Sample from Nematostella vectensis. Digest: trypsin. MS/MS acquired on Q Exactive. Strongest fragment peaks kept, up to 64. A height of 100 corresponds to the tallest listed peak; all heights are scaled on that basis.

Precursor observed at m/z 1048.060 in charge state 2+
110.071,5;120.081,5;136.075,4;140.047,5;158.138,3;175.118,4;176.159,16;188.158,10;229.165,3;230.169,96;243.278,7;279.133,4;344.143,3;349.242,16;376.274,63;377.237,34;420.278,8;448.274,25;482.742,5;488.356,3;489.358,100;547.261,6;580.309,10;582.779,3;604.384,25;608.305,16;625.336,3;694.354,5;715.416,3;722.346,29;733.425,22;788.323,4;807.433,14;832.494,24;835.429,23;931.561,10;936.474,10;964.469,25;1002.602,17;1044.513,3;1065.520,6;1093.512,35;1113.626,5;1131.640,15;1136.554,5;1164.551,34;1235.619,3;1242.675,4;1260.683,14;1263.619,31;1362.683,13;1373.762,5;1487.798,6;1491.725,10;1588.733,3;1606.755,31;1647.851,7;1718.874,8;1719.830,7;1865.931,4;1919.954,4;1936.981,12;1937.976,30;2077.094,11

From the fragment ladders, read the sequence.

A neutral mass of 2094.105 Da follows from the precursor at m/z 1048.060 with charge 2+.

From the C-terminus, the y series, with water plus one proton (19.018) as its origin:
y1 376.274: +357.256 = K(+229.16)
y2 489.358: +113.084 = L/I
y3 604.384: +115.026 = D
y4 733.425: +129.041 = E
y5 832.494: +99.069 = V
y6 931.561: +99.067 = V
y7 1002.602: +71.041 = A
y8 1131.640: +129.038 = E
y9 1260.683: +129.043 = E
y10 1373.762: +113.079 = L/I
y11 1487.798: +114.036 = N
y13 1718.874: +231.076 = a mass that would fit A + C(+57.02)
From the last y ion up to MH+: 376.24 = F with the terminal +229.16

b ions read from the N-terminal end; the starting point is a proton (1.007):
b1 377.237: +376.230 = F with the terminal +229.16
b2 448.274: +71.037 = A
b3 608.305: +160.031 = C(+57.02)
b4 722.346: +114.041 = N
b5 835.429: +113.083 = L/I
b6 964.469: +129.040 = E
b7 1093.512: +129.043 = E
b8 1164.551: +71.039 = A
b9 1263.619: +99.068 = V
b10 1362.683: +99.064 = V
b11 1491.725: +129.042 = E
b12 1606.755: +115.030 = D
b13 1719.830: +113.075 = L/I
Interval from the last b ion to the full peptide (MH+ less H2O): 357.27 = K(+229.16)

This spectrum was matched to (tmt)-FAC(cam)NLEEAVVEDIK(tmt), which has a computed mass of 2094.107 Da. The ladders do not distinguish L from I.

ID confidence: firm
Peak annotations:
y2	489.358
cleaved tag	230.169
y1	376.274
b7	1093.512
b8	1164.551
b1	377.237
b9	1263.619
b12	1606.755
b4	722.346
b2	448.274
y3	604.384
b6	964.469
y5	832.494
b5	835.429
y4	733.425
y7	1002.602
b3	608.305
a1	349.242
y8	1131.640
y9	1260.683
a5	807.433
b10	1362.683
y6	931.561
a3	580.309
b11	1491.725
a6	936.474
a2	420.278
y13	1718.874
y12	1647.851
b13	1719.830
y11	1487.798
a7	1065.520
a4	694.354
F immonium	120.081
y10	1373.762
a8	1136.554
y8-H2O	1113.626
y9-H2O	1242.675
a9	1235.619
y4-H2O	715.416
int(VED)	344.143
b12-H2O	1588.733